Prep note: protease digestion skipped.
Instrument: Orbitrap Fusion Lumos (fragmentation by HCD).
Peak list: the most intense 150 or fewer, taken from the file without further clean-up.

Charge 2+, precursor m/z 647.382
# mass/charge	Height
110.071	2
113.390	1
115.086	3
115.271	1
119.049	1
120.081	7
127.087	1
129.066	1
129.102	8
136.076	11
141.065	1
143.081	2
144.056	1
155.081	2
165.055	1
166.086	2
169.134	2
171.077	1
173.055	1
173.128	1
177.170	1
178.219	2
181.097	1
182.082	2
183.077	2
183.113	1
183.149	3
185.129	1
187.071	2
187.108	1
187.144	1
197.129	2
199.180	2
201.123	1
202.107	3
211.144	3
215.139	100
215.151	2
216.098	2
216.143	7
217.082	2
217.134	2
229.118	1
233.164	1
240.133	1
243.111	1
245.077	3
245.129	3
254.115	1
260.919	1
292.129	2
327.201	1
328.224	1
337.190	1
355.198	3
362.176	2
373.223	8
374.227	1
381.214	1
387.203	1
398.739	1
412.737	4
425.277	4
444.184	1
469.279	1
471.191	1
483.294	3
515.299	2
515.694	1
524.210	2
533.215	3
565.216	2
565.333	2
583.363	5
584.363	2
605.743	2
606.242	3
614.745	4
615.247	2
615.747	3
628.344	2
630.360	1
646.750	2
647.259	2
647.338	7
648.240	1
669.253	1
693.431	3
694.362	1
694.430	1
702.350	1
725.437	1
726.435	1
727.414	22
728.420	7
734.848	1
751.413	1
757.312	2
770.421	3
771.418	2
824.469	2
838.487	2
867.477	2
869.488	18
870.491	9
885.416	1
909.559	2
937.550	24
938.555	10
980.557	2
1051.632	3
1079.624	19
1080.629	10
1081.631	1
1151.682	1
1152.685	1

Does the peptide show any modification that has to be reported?
No, nothing to report.

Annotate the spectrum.
215.14 = y2 +PV | 328.22 = y3 +L | 425.28 = y4 +P | 1151.68 = y11 | 143.08 = b2 +AA | 240.13 = b3 +P | 387.20 = b4 +F | 515.30 = b5 +K | 770.42 = b8 +PSA | 869.49 = b9 +V | 1079.62 = b11 +PL | 197.13 = y2-H2O | 115.09 = a2 | 1051.63 = a11 | 183.15 = internal PL-CO | 211.14 = internal PL | 217.13 = internal PF-CO | 245.13 = internal PF | 355.20 = internal PSAV | 373.22 = internal PFK | 565.33 = internal PSAVPL | 628.34 = internal PFKPSA | 120.08 = F immonium | 216.14 = y2 iso1 | 374.23 = internal PFK iso1 | 771.42 = b8 iso1 | 870.49 = b9 iso1 | 1080.63 = b11 iso1 | 1081.63 = b11 iso2 | 1152.69 = y11 iso1

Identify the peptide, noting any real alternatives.
AAPFKPSAVPLPV, 0.99

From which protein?
Small ribosomal subunit protein mS35 (MRPS35, P82673), residues 73 to 85.

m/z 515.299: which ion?
The peak at m/z 515.299 belongs to b5, i.e. the first 5 residues (AAPFK), charge 1+.

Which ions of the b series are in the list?
b2, b3, b4, b5, b8, b9 and b11.